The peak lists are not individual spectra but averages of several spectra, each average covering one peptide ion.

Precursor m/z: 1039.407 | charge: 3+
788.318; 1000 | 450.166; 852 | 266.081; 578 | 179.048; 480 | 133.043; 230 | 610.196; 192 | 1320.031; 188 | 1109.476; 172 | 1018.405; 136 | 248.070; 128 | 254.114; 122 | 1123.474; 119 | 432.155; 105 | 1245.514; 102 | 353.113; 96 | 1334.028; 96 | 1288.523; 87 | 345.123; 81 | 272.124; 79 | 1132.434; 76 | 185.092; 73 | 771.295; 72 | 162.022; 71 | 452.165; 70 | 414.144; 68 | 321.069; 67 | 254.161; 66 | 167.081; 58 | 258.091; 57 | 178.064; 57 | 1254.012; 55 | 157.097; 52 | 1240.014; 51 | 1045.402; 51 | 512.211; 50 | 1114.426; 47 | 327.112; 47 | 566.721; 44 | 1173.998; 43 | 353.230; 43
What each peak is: 133.043 is immonium C(cam), 157.097 is internal PS-CO, 167.081 is internal PS-H2O, 179.048 is y1, 185.092 is internal PS, 248.070 is y2-H2O, 254.114 is internal PSS-H2O, 254.161 is b2, 258.091 is internal PC(cam), 266.081 is y2, 272.124 is internal PSS, 321.069 is internal C(cam)C(cam), 327.112 is internal PC(cam)S-H2O, 345.123 is internal PC(cam)S, 353.113 is y3, 353.230 is b3, 432.155 is y4-H2O, 450.166 is y4, 566.721 is b9²⁺, 610.196 is y5, 771.295 is b6-NH3, 788.318 is b6, 1018.405 is b16²⁺, 1045.402 is b8, 1114.426 is b9-H2O, 1123.474 is b18²⁺, 1132.434 is b9, 1173.998 is b19²⁺, 1245.514 is b10, 1254.012 is b20²⁺, 1334.028 is b21²⁺
Hits:
1) RPVC(cam)C(cam)DPC(cam)SLQEGC(cam)C(cam)RPITC(cam)C(cam)PSSC(cam) [near certain]
Elemental formula: C118H194N40O43S8
Bond coverage: 14 of 24
Stretches of unproven order: R1-P2, C4-D6, P7-C8, Q11-R16, P17-I18

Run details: Source organism: Homo sapiens. The method of fragmentation was HCD.